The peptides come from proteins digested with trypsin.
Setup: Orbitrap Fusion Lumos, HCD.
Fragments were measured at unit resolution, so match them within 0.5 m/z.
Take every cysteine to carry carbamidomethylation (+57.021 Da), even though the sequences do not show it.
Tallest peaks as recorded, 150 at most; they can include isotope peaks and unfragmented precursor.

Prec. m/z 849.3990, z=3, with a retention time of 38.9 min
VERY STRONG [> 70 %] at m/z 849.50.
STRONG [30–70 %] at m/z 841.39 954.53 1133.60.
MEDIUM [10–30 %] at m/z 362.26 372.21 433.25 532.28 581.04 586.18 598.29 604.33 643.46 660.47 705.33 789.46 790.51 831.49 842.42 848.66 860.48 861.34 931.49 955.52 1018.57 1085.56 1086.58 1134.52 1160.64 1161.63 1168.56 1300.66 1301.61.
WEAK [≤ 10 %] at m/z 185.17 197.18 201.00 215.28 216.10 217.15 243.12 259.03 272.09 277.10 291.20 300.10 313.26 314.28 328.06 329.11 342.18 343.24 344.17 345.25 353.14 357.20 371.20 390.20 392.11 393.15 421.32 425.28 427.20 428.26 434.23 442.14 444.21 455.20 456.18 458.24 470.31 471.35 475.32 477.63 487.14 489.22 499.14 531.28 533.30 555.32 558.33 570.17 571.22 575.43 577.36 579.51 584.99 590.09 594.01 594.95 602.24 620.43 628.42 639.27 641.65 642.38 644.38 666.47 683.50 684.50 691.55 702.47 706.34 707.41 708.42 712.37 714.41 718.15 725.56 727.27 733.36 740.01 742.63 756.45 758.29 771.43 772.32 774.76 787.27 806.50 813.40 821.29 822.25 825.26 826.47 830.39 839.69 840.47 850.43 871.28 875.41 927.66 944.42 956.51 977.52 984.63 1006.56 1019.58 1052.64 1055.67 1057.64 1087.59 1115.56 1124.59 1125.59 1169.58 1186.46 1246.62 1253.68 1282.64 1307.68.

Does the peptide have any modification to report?
Nope.

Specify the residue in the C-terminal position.
Lysine [K].

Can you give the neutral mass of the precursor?
Evaluating 3 × (m/z − 1.00728) gives 2545.175 Da.

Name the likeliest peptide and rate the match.
MTDHINEIMTNIDSAAEQVAAGSK
Confidence in the match: 0.99

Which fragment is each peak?
y3 291.20, y4 362.26, y5 433.25, y5 isotope 434.23, y6 532.28, y6 isotope 533.30, b10++ 594.01, b5 598.29, y7 660.47, b6 712.37, y8 789.46, y8 isotope 790.51, b7 841.39, b7 isotope 842.42, y9 860.48, y9 isotope 861.34, y10 931.49, b8 954.53, b8 isotope 955.52, y11 1018.57, y11 isotope 1019.58, b19++ 1057.64, b9 1085.56, b9 isotope 1086.58, y12 1133.60, y12 isotope 1134.52, b10-H2O 1168.56, y13 1246.62, b11-H2O 1282.64, b11 1300.66, b11 isotope 1301.61

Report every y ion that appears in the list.
y3, y4, y5, y6, y7, y8, y9, y10, y11, y12 and y13.

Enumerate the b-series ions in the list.
b5, b6, b7, b8, b9, b10, b11 and b19.

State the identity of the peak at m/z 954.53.
The ion at m/z 954.53 is b8, corresponding to the first 8 residues (MTDHINEI), charge 1+.

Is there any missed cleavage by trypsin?
No.